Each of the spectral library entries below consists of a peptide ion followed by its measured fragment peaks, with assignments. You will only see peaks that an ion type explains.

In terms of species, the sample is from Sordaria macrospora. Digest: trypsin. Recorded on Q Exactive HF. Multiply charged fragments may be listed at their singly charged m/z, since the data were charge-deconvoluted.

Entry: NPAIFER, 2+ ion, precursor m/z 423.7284
732.406 60 (y6)
635.351 77 (y5)
564.316 73 (y4)
451.230 100 (y3)
304.161 22 (y2)
283.141 13 (b3)
266.113 13 (b3-NH3)
212.103 27 (b2)
195.077 18 (b2-NH3)
184.108 5 (a2)
175.119 37 (y1)
Assignment confidence: confident

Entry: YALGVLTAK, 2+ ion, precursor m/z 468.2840
772.494 20 (y8)
701.457 42 (y7)
588.372 38 (y6)
531.351 3 (y5)
459.772 3 (parent-NH3^2+)
432.283 11 (y4)
414.272 3 (y4-H2O)
319.198 19 (y3)
270.181 12 (internal LGV)
235.108 39 (b2)
218.150 10 (y2)
215.140 3 (internal LT)
207.113 64 (a2)
201.123 3 (y2-NH3)
200.140 3 (y2-H2O)
187.144 6 (internal LT-CO)
171.113 6 (internal LG)
157.097 3 (internal GV)
147.113 19 (y1)
143.118 17 (internal LG-CO)
136.076 100 (Y immonium)
130.086 9 (y1-NH3)
129.102 19 (y1-H2O)
86.097 77 (L/I immonium)
84.081 9 (K-NH3 immonium)
72.082 24 (V immonium)
Assignment confidence: probable

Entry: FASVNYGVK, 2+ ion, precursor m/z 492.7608
837.447 17 (y8)
819.435 3 (y8-H2O)
766.410 44 (y7)
679.378 5 (y6)
580.308 13 (y5)
563.286 1 (y5-NH3)
483.759 1 (parent-H2O^2+)
466.265 6 (y4)
434.202 2 (internal VNYG)
335.136 3 (internal NYG)
306.143 2 (b3)
303.203 7 (y3)
301.149 4 (internal SVN)
288.134 2 (b3-H2O)
278.113 2 (internal NY)
219.113 20 (b2)
191.118 42 (a2)
147.113 4 (y1)
130.087 1 (y1-NH3)
129.102 3 (y1-H2O)
120.081 100 (F immonium)
84.082 2 (K-NH3 immonium)
72.081 4 (V immonium)
Assignment confidence: confident

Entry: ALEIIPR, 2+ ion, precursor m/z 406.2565
627.384 70 (y5)
609.368 6 (y5-H2O)
498.340 44 (y4)
385.256 17 (y3)
368.228 1 (y3-NH3)
314.171 5 (b3)
305.190 1 (y5-H2O^2+)
272.171 29 (y2)
255.145 16 (y2-NH3)
243.134 9 (internal LE)
227.175 2 (internal II)
215.139 8 (internal LE-CO)
199.180 11 (internal II-CO)
185.129 33 (b2)
175.119 13 (y1)
158.093 2 (y1-NH3)
157.134 84 (a2)
102.055 3 (E immonium)
86.097 100 (L/I immonium)
84.045 1 (E-H2O immonium)
70.066 8 (P immonium)
Assignment confidence: confident

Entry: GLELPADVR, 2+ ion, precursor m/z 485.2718
799.431 19 (y7)
781.414 1 (y7-H2O)
670.387 14 (y6)
557.305 100 (y5)
540.275 4 (y5-NH3)
476.269 1 (parent-H2O^2+)
460.249 3 (y4)
389.214 3 (y3)
335.696 1 (y6^2+)
300.156 34 (b3)
284.124 4 (internal PAD)
274.187 60 (y2)
272.161 4 (a3)
257.161 1 (y2-NH3)
243.134 5 (internal LE)
215.139 9 (internal LE-CO)
215.103 1 (internal DV)
175.119 12 (y1)
171.113 60 (b2)
169.097 1 (internal PA)
158.092 1 (y1-NH3)
143.118 56 (a2)
141.103 1 (internal PA-CO)
102.056 10 (E immonium)
86.097 46 (L/I immonium)
84.045 5 (E-H2O immonium)
72.082 15 (V immonium)
70.066 14 (P immonium)
Assignment confidence: confident